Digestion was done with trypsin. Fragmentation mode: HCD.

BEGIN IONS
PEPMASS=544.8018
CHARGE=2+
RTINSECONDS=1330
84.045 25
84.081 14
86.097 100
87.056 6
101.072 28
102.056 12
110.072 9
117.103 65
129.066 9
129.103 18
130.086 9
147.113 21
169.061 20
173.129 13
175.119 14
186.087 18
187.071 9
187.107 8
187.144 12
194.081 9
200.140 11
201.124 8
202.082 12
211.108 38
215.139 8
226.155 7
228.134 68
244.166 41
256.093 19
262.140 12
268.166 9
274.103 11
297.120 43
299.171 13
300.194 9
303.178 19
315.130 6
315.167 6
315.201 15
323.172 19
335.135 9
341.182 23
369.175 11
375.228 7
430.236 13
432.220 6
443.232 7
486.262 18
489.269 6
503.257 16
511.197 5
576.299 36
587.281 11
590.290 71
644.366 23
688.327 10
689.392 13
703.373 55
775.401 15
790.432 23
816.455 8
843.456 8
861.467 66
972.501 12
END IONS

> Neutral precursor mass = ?
1087.589 Da, which is the difference m/z − 1.00728 multiplied by 2.

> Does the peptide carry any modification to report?
No, none.

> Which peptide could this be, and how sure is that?
VQATISNLDK (99%)

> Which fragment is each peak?
147.113 y1; 262.140 y2; 375.228 y3; 489.269 y4; 576.299 y5; 689.392 y6; 790.432 y7; 861.467 y8; 228.134 b2; 299.171 b3; 129.103 y1-H2O; 130.086 y1-NH3; 843.456 y8-H2O; 972.501 y9-NH3; 486.262 y9-H2O^2; 211.108 b2-NH3; 200.140 a2; 315.167 internal ISN; 84.045 immonium Q-NH3; 84.081 immonium K-NH3; 86.097 immonium L/I; 87.056 immonium N; 101.072 immonium Q
Probable second peptide in the scan: EGQMTIDAPK [z=2] - 187.071 b2; 244.166 y2; 315.130 b3; 315.201 y3; 644.366 y6; 775.401 y7